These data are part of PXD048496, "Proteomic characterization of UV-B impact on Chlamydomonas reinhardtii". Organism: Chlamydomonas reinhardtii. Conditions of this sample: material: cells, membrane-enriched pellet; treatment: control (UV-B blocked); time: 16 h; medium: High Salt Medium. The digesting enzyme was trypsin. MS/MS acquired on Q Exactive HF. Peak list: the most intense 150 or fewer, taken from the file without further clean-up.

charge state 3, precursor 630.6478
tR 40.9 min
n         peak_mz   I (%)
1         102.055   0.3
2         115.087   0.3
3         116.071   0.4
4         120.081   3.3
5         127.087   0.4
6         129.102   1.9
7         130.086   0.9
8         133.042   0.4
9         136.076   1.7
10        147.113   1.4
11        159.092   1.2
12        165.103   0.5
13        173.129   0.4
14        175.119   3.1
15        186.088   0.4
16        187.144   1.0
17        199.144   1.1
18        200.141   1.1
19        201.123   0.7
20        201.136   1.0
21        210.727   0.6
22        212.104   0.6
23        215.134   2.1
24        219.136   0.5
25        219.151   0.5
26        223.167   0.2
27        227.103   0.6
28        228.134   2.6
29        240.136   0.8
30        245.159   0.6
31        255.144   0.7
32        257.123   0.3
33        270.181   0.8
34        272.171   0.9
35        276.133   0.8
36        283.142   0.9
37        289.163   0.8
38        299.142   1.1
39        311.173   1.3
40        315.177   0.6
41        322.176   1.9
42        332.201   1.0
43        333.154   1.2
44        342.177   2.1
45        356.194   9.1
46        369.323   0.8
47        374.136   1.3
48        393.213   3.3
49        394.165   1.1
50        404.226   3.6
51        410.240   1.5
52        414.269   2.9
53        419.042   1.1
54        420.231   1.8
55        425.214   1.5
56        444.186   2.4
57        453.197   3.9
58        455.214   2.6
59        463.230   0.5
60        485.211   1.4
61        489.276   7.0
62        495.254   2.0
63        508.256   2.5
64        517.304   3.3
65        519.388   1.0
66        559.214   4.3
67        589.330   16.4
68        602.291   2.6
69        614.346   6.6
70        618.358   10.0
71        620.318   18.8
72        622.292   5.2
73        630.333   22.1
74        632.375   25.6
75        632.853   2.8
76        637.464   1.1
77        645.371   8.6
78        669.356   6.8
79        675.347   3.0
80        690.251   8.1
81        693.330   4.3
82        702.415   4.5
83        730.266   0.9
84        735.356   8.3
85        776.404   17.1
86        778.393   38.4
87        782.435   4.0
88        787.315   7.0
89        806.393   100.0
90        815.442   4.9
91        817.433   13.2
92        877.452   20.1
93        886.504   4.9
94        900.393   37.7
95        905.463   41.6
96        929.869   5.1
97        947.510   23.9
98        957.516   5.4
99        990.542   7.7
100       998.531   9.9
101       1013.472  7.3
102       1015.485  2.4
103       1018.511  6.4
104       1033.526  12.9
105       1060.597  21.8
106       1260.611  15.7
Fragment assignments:
y1 +R	175.119
y4 +TAG	404.226
y5 +L	517.304
y6 +T	618.358
y7 +C[Carbamidomethyl]	778.393
y8 +V	877.452
y9 +I	990.542
b6	690.251
b7 +P	787.315
b7(2+)	394.165
b8 +I	900.393
b9 +I	1013.472
b13-NH3(2+)	735.356
immonium E	102.055
immonium C(cam)	133.042
Leading candidate: SDEKDDPIIVC[Carbamidomethyl]TLTAGR
Reliability: 0.99
Modified residues: carbamidomethylation on C11 | Chemical formula: C78H132N22O30S | Explained intensity: 23% | Bond coverage: 9 of 16 | Precursor neutral mass: 1888.922 Da